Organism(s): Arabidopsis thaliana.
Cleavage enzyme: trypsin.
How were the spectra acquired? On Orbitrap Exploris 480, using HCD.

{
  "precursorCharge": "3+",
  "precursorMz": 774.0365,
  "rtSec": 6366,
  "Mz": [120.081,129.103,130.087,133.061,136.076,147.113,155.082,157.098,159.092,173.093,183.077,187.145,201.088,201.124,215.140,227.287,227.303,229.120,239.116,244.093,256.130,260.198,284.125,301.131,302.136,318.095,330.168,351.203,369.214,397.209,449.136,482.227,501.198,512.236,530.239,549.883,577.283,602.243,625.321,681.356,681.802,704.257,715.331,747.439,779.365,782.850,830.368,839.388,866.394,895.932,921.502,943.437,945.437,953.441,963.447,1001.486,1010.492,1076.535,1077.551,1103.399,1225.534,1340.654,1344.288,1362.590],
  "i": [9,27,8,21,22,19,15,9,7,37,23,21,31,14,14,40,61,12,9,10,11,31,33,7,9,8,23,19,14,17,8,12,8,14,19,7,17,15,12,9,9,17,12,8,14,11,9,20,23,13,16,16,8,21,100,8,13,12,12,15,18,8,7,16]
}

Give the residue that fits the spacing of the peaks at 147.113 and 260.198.
The residue matching the gap of 113.085 is leucine or isoleucine (L/I), residue mass 113.084.

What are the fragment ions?
129.103 y1-H2O, 130.087 y1-NH3, 147.113 y1, 173.093 a2, 183.077 b2-H2O, 187.145 int TL-CO, 201.088 b2, 201.124 int LD-CO, 215.140 int TL, 229.120 int LD, 239.116 int TH, 256.130 int PSA, 260.198 y2, 284.125 b3-H2O, 302.136 b3, 318.095 int SDD, 330.168 int TLD, 369.214 int IPSA, 397.209 b4-H2O, 449.136 int MSDD, 482.227 y9^2+, 501.198 int THC[Methylthio]I, 512.236 b5-H2O, 577.283 y5, 625.321 b6-H2O, 681.802 y12^2+, 779.365 y7, 782.850 y14^2+, 839.388 y15^2+, 866.394 y8, 895.932 y16^2+, 945.437 y9-H2O, 953.441 y17^2+, 963.447 y9, 1076.535 y10, 1077.551 b10-H2O, 1225.534 y11, 1362.590 y12

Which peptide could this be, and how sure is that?
EATLDILTTHC[Methylthio]IPSAMSDDLK 0.99